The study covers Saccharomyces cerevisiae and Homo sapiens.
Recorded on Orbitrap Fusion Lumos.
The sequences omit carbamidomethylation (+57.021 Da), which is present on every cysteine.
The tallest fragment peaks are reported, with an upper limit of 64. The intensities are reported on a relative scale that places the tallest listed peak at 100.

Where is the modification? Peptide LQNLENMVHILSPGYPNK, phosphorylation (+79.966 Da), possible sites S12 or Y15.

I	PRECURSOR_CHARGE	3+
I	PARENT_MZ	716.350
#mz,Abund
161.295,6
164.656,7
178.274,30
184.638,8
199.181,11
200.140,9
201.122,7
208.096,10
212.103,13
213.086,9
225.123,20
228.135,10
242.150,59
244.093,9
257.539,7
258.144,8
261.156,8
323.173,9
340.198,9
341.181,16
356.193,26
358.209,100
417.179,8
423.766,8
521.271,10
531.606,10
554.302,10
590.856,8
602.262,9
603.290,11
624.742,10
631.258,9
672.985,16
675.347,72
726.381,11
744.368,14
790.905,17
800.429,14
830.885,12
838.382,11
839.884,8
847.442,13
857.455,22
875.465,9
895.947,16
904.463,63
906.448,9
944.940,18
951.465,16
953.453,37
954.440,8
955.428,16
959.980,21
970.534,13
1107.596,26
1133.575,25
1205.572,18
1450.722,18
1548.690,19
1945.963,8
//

It sits on S12: LQNLENMVHILS(+79.97)PGYPNK. Evidence: y(4) at 521.271 and y(6) at 675.347. Fits S12. Does not fit Y15.

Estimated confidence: 99%
Explained peaks: {"358.209": "y(3)", "675.347": "y(6)", "904.463": "y(16)-H3PO4++", "242.150": "b(2)", "953.453": "y(16)++", "356.193": "b(3)", "1107.596": "y(10)-H3PO4", "857.455": "y(8)-H3PO4", "225.123": "b(2)-NH3", "944.940": "y(16)-NH3++", "1205.572": "y(10)", "790.905": "y(14)-H3PO4++", "341.181": "y(3)-NH3", "955.428": "y(8)", "744.368": "y(7)-H3PO4", "970.534": "y(9)-H3PO4", "212.103": "int PN", "847.442": "y(15)-H3PO4++", "830.885": "y(14)-H2O++", "603.290": "y(10)++", "726.381": "y(13)-H3PO4++", "228.135": "int NL", "554.302": "y(10)-H3PO4++", "521.271": "y(4)", "200.140": "int NL-CO", "340.198": "y(3)-H2O", "244.093": "int EN", "839.884": "y(14)++", "261.156": "y(2)"}